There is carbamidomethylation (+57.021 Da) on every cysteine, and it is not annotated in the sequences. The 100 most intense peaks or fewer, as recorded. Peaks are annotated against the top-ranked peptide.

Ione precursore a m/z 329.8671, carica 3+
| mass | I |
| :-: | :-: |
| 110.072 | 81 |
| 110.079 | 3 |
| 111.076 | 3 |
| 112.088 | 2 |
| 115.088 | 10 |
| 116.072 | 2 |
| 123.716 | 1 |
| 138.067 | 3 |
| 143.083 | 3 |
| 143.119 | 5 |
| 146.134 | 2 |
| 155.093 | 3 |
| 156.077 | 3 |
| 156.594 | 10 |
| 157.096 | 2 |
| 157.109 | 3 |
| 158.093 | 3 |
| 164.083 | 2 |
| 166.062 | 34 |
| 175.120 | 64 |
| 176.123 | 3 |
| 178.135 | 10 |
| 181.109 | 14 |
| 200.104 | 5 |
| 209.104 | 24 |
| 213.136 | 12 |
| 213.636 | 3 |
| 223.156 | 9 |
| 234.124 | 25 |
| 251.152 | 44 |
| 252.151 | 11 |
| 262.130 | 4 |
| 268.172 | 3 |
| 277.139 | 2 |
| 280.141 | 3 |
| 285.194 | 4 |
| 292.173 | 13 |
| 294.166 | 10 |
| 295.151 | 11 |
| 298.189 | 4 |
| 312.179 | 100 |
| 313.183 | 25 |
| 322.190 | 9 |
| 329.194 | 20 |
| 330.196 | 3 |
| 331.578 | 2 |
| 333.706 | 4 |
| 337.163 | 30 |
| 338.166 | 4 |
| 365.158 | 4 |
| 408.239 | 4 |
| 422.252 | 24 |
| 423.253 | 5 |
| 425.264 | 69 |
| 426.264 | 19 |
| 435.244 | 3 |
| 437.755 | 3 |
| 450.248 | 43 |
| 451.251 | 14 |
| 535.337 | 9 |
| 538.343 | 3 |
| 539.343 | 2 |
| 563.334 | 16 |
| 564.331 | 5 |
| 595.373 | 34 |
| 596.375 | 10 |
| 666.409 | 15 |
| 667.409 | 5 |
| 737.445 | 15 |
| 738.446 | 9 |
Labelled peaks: 175.120 [y1 +R]; 312.179 [y2 +H]; 156.594 [y2^2+]; 425.264 [y3 +I]; 213.136 [y3^2+]; 595.373 [y5 +GI]; 298.189 [y5^2+]; 666.409 [y6 +A]; 333.706 [y6^2+]; 737.445 [y7 +A]; 437.755 [y8^2+ +H]; 292.173 [y8^3+]; 251.152 [b2 +IH]; 322.190 [b3 +A]; 450.248 [b5 +AG]; 563.334 [b6 +I]; 157.109 [y1-18]; 158.093 [y1-17]; 294.166 [y2-18]; 295.151 [y2-17]; 408.239 [y3-17]; 223.156 [a2]; 422.252 [a5]; 535.337 [a6]; 115.088 [AA-28 internal]; 143.083 [AA internal]; 181.109 [HA-28 internal]; 200.104 [AAG internal]; 209.104 [HA internal]; 280.141 [HAA internal]; 337.163 [HAAG internal]; 110.072 [Imm-H]; 112.088 [Imm-R-17]; 111.076 [Imm-H 13C]; 157.096 [y2^2+ 13C]; 176.123 [y1 13C]; 213.636 [y3^2+ 13C]; 313.183 [y2 13C]; 338.166 [HAAG internal 13C]; 423.253 [a5 13C]; 426.264 [y3 13C]; 451.251 [b5 13C]; 596.375 [y5 13C]; 667.409 [y6 13C]; 738.446 [y7 13C]
Match: IHAAGIIHR
Est. probability: 99%
Modifications: none
Elemental formula: C44H74N16O10
Theoretical neutral mass: 986.5774 Da
Precursor mass error: +2.1 ppm
Bonds covered: 8 of 8
Protein: Mitogen-activated protein kinase 12 (MAPK12, P53778)
Residues: 144-152
Organism: Homo sapiens
Neutral mass: 986.579 Da
Residues the ladder does not order: none

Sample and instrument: organism=Homo sapiens. Precursors were fragmented using HCD.